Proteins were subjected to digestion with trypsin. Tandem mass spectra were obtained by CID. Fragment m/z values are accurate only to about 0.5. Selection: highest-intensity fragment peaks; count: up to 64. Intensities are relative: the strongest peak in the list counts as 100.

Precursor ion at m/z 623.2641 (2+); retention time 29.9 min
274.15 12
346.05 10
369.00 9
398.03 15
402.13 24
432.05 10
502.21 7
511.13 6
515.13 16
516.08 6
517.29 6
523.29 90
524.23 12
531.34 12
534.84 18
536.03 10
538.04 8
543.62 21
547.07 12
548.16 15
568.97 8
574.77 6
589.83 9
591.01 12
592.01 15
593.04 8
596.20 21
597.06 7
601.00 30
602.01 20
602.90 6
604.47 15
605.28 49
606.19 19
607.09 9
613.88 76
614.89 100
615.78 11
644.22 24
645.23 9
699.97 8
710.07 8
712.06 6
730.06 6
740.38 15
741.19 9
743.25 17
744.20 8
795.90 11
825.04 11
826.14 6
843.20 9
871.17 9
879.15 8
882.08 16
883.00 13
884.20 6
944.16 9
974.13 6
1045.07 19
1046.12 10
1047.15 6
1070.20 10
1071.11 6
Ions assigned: 432.05 (y3) | 547.07 (y4) | 523.29 (y8++) | 346.05 (b3-H2O) | 613.88 (parent-H2O++)
Sequence: VTYGDYDC(cam)PR
Assignment confidence: very strong
Modifications: carbamidomethylation on C8; Calculated monoisotopic mass: 1244.5132 Da; Error: +0.4 ppm; Matched intensity: 20%; Neutral mass: 1244.514 Da; Order taken from the database: V1-T2, Y3-Y6, C8-R10